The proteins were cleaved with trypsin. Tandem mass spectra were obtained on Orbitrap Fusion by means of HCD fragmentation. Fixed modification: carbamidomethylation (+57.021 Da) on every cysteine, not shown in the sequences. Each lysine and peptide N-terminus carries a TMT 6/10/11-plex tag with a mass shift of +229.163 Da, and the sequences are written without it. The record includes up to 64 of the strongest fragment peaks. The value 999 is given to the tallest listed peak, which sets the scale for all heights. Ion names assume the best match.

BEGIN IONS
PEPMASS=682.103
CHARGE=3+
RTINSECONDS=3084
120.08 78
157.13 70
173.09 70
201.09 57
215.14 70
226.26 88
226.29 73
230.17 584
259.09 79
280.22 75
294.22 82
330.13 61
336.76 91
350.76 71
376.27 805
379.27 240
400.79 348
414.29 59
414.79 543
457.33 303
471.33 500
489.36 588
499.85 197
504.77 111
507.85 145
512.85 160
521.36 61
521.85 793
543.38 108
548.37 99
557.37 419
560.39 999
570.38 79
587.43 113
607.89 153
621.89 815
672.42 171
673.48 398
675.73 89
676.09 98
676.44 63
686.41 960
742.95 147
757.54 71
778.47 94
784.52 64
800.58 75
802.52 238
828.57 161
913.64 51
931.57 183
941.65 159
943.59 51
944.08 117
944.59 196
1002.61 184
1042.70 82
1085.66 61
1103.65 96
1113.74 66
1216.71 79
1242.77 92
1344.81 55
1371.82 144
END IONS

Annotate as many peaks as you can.
376.27 y1
489.36 y2
560.39 y3
673.48 y4
802.52 y5
931.57 y6
1002.61 y7
1103.65 y8
1216.71 y9
1344.81 y11
587.43 b1
294.22 b1^2
350.76 b2^2
757.54 b3
379.27 b3^2
828.57 b4
414.79 b4^2
941.65 b5
471.33 b5^2
1042.70 b6
521.85 b6^2
1113.74 b7
557.37 b7^2
1242.77 b8
621.89 b8^2
1371.82 b9
686.41 b9^2
742.95 b10^2
778.47 b11^2
543.38 y3-NH3
784.52 y5-H2O
512.85 b6-H2O^2
548.37 b7-H2O^2
800.58 a4
676.09 parent-H2O^3
676.44 parent-NH3^3
173.09 int(TA)
201.09 int(AE)
215.14 int(LT)
259.09 int(EE)
330.13 int(AEE)
230.17 cleaved tag

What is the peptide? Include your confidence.
KLGALTAEEIALK
Probability: 0.99

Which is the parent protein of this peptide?
KRR1 small subunit processome component homolog (KRR1, Q13601), residues 357 to 369.

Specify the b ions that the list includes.
b1, b2, b3, b4, b5, b6, b7, b8, b9, b10 and b11.